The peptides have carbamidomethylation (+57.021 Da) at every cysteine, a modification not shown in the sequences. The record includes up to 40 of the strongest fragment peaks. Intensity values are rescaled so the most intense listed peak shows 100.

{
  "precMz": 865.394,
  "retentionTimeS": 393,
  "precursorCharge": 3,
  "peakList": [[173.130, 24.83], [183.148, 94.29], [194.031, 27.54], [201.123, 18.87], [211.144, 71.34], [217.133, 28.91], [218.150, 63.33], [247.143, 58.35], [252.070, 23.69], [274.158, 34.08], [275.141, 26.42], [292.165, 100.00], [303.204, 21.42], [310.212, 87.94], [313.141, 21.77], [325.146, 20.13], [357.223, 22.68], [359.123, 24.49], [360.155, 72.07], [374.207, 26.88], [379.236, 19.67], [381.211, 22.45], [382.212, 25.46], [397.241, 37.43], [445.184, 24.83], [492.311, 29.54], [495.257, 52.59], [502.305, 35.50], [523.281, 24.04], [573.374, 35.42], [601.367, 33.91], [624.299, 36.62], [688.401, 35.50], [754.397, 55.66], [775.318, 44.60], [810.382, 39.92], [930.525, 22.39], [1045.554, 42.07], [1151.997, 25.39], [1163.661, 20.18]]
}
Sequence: KYPIVSIEDPFDQDDWENYAK + a sodium ion in place of a proton (+21.982 Da) (site open) 90%
Protein match: Enolase (ENO, Q8IJN7)
Position in protein: 297-317
Precursor neutral mass: 2593.160 Da
Peak assignments: 218.150 (y2), 381.211 (y3), 495.257 (y4), 624.299 (y5), 810.382 (y6), 775.318 (y12++), 1151.997 (y19++), 292.165 (b2), 502.305 (b4), 601.367 (b5), 688.401 (b6), 930.525 (b8), 1045.554 (b9), 523.281 (b9++), 201.123 (y2-NH3), 274.158 (b2-H2O), 275.141 (b2-NH3), 573.374 (a5), 183.148 (int(PI-CO)), 211.144 (int(PI)), 310.212 (int(PIV)), 360.155 (int(DPF)), 374.207 (int(YPI)), 397.241 (int(PIVS))

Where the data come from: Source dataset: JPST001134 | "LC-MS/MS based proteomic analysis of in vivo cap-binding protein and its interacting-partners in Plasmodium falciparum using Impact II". The sample under study is from Plasmodium falciparum 3D7. Native P. falciparum 3D7 protein extract applied to m7GTP agarose (control: GTP agarose) beads, eluted with m7GTP; eluted proteins digested and analysed by LC-MS/MS on a Bruker impact II QTOF. Sample conditions: strain: 3D7. The proteins underwent trypsin digestion. Tandem mass spectra were obtained on impact II.